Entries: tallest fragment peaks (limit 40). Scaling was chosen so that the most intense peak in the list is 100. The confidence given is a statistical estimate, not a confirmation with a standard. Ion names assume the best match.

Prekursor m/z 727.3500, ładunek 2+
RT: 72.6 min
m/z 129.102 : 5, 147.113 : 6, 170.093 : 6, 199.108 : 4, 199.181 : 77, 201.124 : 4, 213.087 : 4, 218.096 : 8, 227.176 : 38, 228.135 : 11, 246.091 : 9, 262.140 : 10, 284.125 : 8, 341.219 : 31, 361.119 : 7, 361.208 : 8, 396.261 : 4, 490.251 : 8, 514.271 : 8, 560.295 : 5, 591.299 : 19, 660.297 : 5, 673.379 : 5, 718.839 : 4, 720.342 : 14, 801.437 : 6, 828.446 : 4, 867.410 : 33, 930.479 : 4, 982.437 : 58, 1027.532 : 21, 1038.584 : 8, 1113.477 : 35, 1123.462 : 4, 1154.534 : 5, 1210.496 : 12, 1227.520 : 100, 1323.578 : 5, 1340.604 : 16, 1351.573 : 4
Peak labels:
147.113  y1
262.140  y2
361.208  y3
490.251  y4
591.299  y5
720.342  y6
867.410  y7
982.437  y8
1113.477  y9
1227.520  y10
1340.604  y11
227.176  b2
341.219  b3
129.102  y1-H2O
1210.496  y10-NH3
1323.578  y11-NH3
199.181  a2
718.839  prec-NH3 2+
218.096  NM-CO internal
228.135  LN internal
246.091  NM internal
361.119  NMD internal
Best candidate: ILNMDFETEVDK - 0.99
Monoisotopic mass: 1452.6806 Da; Precursor error: +3.3 ppm; Matched intensity: 83%; Cleavages seen: 11 of 11; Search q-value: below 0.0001; Observed mass: 1452.685 Da

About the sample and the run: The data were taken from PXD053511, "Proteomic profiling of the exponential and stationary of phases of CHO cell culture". Origin (species): Cricetulus griseus. Sample conditions: strain: CHO-K1GS (non-antibody producing); material: cell pellet; medium: CD FortiCHO with 4 mM L-glutamine; treatment: cycloheximide before harvest; dose: 100 µg/ml for 5 min; time: 96 h (exponential phase). Proteolytic enzyme: trypsin. Instrument = Orbitrap Eclipse; fragmentation = HCD.